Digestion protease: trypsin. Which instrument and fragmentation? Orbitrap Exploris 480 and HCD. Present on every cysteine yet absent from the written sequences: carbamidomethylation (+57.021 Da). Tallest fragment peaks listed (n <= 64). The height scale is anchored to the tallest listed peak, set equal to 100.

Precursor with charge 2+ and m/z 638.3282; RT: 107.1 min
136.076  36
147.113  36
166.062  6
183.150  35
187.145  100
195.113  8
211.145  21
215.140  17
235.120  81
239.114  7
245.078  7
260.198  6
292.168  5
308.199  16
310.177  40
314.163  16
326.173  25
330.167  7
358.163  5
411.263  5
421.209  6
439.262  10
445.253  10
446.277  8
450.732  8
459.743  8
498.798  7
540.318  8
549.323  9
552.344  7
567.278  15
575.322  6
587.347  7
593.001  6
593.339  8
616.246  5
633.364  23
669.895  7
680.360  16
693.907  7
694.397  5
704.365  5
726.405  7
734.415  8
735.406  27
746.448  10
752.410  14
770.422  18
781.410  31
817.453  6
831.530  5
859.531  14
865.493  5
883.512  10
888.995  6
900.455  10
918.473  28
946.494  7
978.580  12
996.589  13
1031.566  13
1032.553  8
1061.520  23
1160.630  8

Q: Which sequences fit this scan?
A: TLDELEEWLK
Certainty: 99%

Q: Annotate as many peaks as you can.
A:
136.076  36 none
147.113  36 y(1)+
166.062  6 none
183.150  35 none
187.145  100 a(2)+
195.113  8 none
211.145  21 none
215.140  17 b(2)+
235.120  81 none
239.114  7 none
245.078  7 none
260.198  6 y(2)+
292.168  5 none
308.199  16 none
310.177  40 none
314.163  16 none
326.173  25 none
330.167  7 b(3)+
358.163  5 int. LDE
411.263  5 none
421.209  6 none
439.262  10 none
445.253  10 none
446.277  8 y(3)+
450.732  8 none
459.743  8 none
498.798  7 none
540.318  8 none
549.323  9 none
552.344  7 none
567.278  15 none
575.322  6 y(4)+
587.347  7 none
593.001  6 none
593.339  8 none
616.246  5 none
633.364  23 none
669.895  7 none
680.360  16 none
693.907  7 none
694.397  5 none
704.365  5 y(5)+
726.405  7 none
734.415  8 none
735.406  27 none
746.448  10 none
752.410  14 none
770.422  18 none
781.410  31 none
817.453  6 y(6)+
831.530  5 none
859.531  14 none
865.493  5 none
883.512  10 none
888.995  6 none
900.455  10 none
918.473  28 none
946.494  7 y(7)+
978.580  12 none
996.589  13 none
1031.566  13 none
1032.553  8 none
1061.520  23 y(8)+
1160.630  8 none
Likely interfering peptide: HPPLPLDILHTLGAEYK (3+), giving b(2)+ 235.120, y(2)+ 310.177, y(5)+ 567.278, y(6)+ 680.360, b(7)+ 770.422, y(7)+ 781.410, b(8)+ 883.512, y(8)+ 918.473, b(9)+ 996.589